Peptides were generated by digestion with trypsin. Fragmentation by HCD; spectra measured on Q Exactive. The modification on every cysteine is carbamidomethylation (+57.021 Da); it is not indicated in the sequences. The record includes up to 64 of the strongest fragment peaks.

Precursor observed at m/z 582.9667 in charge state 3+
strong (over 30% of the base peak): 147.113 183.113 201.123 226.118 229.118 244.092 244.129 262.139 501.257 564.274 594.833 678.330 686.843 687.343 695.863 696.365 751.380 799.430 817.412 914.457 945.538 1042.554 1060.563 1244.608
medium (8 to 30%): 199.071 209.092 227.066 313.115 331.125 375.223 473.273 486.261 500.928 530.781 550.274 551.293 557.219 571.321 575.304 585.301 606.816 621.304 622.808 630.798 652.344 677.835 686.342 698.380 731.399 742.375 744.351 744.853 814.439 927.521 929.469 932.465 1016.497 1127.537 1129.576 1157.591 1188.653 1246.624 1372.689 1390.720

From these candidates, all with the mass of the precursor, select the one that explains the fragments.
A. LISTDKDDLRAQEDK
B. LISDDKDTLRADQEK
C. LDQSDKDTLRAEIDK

Answer: C
The counts of b and y ions that match are 4 for A, 3 for B and 19 for C.

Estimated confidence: 99%
Matched peaks: {"147.113": "y1 +K", "262.139": "y2 +D", "375.223": "y3 +I", "575.304": "y5 +AE", "731.399": "y6 +R", "945.538": "y8 +TL", "473.273": "y8++", "1060.563": "y9 +D", "530.781": "y9++", "1188.653": "y10 +K", "594.833": "y10++", "652.344": "y11++ +D", "1390.720": "y12 +S", "695.863": "y12++", "817.412": "y14++ +DQ", "229.118": "b2 +LD", "1016.497": "b9", "1372.689": "b12 +RAE", "686.843": "b12++", "244.129": "y2-H2O", "486.261": "y4-H2O", "927.521": "y8-H2O", "1042.554": "y9-H2O", "751.380": "y13-NH3++", "677.835": "b12-H2O++", "678.330": "b12-NH3++", "201.123": "a2", "244.092": "DQ internal", "313.115": "DQS-H2O internal", "331.125": "DQS internal", "687.343": "b12++ isotope", "696.365": "y12++ isotope"}